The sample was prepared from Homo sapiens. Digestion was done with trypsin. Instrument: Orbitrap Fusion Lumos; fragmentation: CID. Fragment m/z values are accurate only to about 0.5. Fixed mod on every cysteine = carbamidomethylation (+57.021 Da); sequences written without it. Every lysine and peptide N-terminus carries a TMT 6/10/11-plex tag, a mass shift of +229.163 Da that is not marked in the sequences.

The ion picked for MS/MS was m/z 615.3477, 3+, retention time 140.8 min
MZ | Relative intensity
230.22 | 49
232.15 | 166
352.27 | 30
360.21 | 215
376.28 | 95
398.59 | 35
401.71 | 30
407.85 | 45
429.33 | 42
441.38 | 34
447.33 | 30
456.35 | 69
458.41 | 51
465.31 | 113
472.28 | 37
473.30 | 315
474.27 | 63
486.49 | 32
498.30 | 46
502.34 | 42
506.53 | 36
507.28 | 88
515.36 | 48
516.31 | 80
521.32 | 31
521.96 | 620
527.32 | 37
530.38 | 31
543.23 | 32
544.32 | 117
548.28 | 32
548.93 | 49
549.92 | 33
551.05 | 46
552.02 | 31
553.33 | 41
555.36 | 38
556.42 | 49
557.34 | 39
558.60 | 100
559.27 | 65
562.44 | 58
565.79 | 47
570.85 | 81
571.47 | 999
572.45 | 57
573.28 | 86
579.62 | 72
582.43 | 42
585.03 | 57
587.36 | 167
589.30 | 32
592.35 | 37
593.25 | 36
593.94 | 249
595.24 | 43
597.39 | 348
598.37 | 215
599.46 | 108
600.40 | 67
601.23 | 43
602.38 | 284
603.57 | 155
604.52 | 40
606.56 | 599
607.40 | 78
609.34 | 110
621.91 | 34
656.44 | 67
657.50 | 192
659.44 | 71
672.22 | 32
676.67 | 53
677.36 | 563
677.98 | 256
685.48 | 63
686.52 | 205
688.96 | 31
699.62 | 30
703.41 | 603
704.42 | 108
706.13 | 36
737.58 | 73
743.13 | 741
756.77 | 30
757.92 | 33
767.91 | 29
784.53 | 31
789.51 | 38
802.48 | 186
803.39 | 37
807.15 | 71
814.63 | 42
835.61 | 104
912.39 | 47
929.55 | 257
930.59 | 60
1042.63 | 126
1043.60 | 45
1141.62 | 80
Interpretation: LLAESADLVTELQGR
How sure: 0.99
Modifications: only the fixed ones; Formula: C77[13C]4H139N20[15N]O27; Theoretical neutral mass: 1843.0254 Da; Precursor error: -2.2 ppm; Cleavages seen: 10 of 14; From protein: NAD-dependent protein deacetylase sirtuin-7 (SIRT7, Q9NRC8); Neutral mass: 1843.021 Da
Marked peaks: 232.15 is y2, 360.21 is y3, 401.71 is y7^2, 458.41 is y8^2, 465.31 is b7^2, 473.30 is y4, 474.27 is y4 M+1, 521.96 is b8^2, 527.32 is b3, 571.47 is b9^2, 602.38 is y5, 609.34 is precursor-H2O^3, 621.91 is b10^2, 656.44 is b4, 659.44 is y12^2, 677.36 is b11-H2O^2, 703.41 is y6, 704.42 is y6 M+1, 743.13 is b12^2, 802.48 is y7, 803.39 is y7 M+1, 835.61 is b14^2, 929.55 is b7, 930.59 is b7 M+1, 1042.63 is b8, 1043.60 is b8 M+1, 1141.62 is b9